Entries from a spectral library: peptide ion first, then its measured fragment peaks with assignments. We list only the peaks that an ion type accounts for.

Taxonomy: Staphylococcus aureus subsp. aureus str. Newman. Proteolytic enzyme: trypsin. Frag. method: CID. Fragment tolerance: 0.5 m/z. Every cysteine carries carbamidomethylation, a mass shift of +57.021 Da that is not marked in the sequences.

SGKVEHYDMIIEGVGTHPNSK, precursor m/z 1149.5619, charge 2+
445.28; 0.64 "y4"
501.39; 0.35 "b5"
638.34; 0.54 "b6"
722.49; 0.33 "y7-18"
740.36; 0.73 "y7"
741.36; 0.27 "y7+i"
801.46; 0.33 "b7"
878.56; 0.30 "y9-18"
896.55; 1.00 "y9"
897.58; 0.58 "y9+i"
916.39; 0.91 "b8"
1007.50; 0.41 "y10-18"
1025.61; 0.61 "y10"
1121.68; 0.36 "y11-17"
1138.65; 0.66 "y11"
1273.74; 0.56 "b11"
1382.75; 0.64 "y13"
1402.81; 0.61 "b12"
1497.83; 0.26 "y14"
1558.93; 0.37 "b14"
1660.98; 0.26 "y15"
1836.92; 0.27 "b17-17"
1853.89; 0.26 "b17"
Match probability: 99%

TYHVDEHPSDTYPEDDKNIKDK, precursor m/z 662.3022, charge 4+
431.05; 0.11 "y7^2"
589.06; 0.46 "y15^3"
596.49; 1.00 "b15^3"
601.53; 0.11 "y10^2"
616.42; 0.24 "b5"
632.99; 0.12 "b11-18^2"
733.75; 0.07 "y12^2"
795.09; 0.78 "y20^3"
834.58; 0.16 "y14^2"
882.80; 0.32 "y15^2"
Match probability: 98%